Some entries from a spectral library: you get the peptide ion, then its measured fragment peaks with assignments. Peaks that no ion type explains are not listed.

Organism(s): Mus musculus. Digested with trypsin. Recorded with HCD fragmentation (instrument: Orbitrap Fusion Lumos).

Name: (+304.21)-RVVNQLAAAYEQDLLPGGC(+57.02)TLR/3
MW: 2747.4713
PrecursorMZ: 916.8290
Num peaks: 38
101.071 6 imm(Q)
136.076 17 imm(Y)
175.119 18 y(1)
212.102 5 internal-PGG
244.093 6 internal-QD
357.177 5 internal-QDL
372.133 6 internal-PGGC(+57.02)
380.692 7 y(7)++
451.281 16 b(5)++
507.823 31 b(6)++
543.342 44 b(7)++
578.860 48 b(8)++
614.379 44 b(9)++
663.325 18 y(6)
695.909 8 b(10)++
696.410 10 b(10)++ iso1
743.353 14 y(7)-NH3
760.375 100 y(7)
873.464 27 y(8)
881.974 26 b(13)++
882.477 52 b(13)++ iso1
884.524 7 b(5)-NH3
901.555 7 b(5)
986.542 25 y(9)
1057.683 5 a(7)
1085.668 8 b(7)
1101.573 12 y(10)
1102.577 16 y(10) iso1
1128.715 5 a(8)
1129.722 6 a(8) iso1
1156.709 8 b(8)
1199.752 11 a(9)
1212.613 6 y(11)-NH3
1227.744 11 b(9)
1229.629 8 y(11)
1230.637 12 y(11) iso1
1358.672 6 y(12)
1359.675 8 y(12) iso1
Assignment confidence: firm, 99%

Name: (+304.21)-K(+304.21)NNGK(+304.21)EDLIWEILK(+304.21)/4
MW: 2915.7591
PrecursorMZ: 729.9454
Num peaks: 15
159.092 10 imm(W)
305.214 28 intact tag
451.320 100 y(1)
564.404 86 y(2)
566.997 15 b(7)+++
604.693 17 b(8)+++
642.387 13 b(9)+++
677.489 40 y(3)
704.413 8 b(10)+++
747.429 26 b(11)+++
806.531 34 y(4)
976.592 21 y(11)++
992.610 40 y(5)
1105.695 8 y(6)
1218.779 9 y(7)
Assignment confidence: firm, 99%

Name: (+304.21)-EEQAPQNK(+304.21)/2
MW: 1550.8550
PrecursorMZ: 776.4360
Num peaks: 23
226.118 5 internal-PQ
305.214 14 intact tag
406.261 7 a(1)
434.257 24 b(1)
451.320 18 y(1)
535.306 7 a(2)
548.338 4 y(2)-NH3
563.300 17 b(2)
565.363 25 y(2)
663.360 13 a(3)
691.358 58 b(3)
734.401 17 a(4)
762.396 67 b(4)
767.430 4 precursor-H2O++
767.922 9 precursor-NH3++
773.449 6 y(4)-NH3
790.475 100 y(4)
861.513 22 y(5)
972.543 5 y(6)-NH3
987.508 9 b(6)
989.572 6 y(6)
1101.552 7 b(7)
1118.609 8 y(7)
Assignment confidence: firm, 99%